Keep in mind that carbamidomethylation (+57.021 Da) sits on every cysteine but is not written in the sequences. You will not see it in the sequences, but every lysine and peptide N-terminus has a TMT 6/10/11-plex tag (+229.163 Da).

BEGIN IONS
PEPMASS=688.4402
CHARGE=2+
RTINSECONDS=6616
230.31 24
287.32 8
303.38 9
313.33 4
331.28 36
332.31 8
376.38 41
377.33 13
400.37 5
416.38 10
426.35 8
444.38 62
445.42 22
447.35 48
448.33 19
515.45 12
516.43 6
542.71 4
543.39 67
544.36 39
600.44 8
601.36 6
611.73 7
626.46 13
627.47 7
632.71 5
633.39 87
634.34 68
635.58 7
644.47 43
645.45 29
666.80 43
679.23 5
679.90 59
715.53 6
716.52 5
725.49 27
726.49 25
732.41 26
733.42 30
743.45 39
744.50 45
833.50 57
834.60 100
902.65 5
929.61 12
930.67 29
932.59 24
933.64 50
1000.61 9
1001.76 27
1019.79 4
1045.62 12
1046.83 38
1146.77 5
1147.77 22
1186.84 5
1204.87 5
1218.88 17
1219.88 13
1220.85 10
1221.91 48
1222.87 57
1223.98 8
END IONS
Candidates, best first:
- TLVTVWAK 0.99
Modified residues: only the fixed ones; Monoisotopic mass: 1374.8641 Da; Mass error: +1.3 ppm; Bonds covered: 7 of 7; Residues the ladder does not order: none
Interpreted peaks:
m/z 633.39: y3
m/z 543.39: b3
m/z 444.38: b2
m/z 679.90: p-H2O(2+)
m/z 833.50: y5
m/z 447.35: y2
m/z 644.47: b4
m/z 376.38: y1
m/z 743.45: b5
m/z 331.28: b1
m/z 725.49: b5-H2O
m/z 732.41: y4
m/z 932.59: y6
m/z 445.42: b2 13C
m/z 448.33: y2 13C
m/z 377.33: y1 13C
m/z 626.46: b4-H2O
m/z 929.61: b6
m/z 515.45: a3
m/z 1045.62: y7
m/z 416.38: a2
m/z 303.38: a1
m/z 1000.61: b7
m/z 426.35: b2-H2O

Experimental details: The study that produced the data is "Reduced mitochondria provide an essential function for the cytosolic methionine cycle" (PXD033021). The analysed material came from Paratrimastix pyriformis. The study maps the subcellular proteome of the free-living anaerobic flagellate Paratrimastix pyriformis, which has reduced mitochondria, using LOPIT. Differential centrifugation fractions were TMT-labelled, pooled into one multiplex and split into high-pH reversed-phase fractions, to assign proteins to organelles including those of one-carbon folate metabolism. Recorded for this sample: material: cells; tmt channels: differential centrifugation subcellular fractions (LOPIT). For digestion, trypsin was used. Fragmentation was carried out by CID, with Orbitrap Fusion as the instrument. Fragment masses are of low resolution, good to about 0.5 m/z.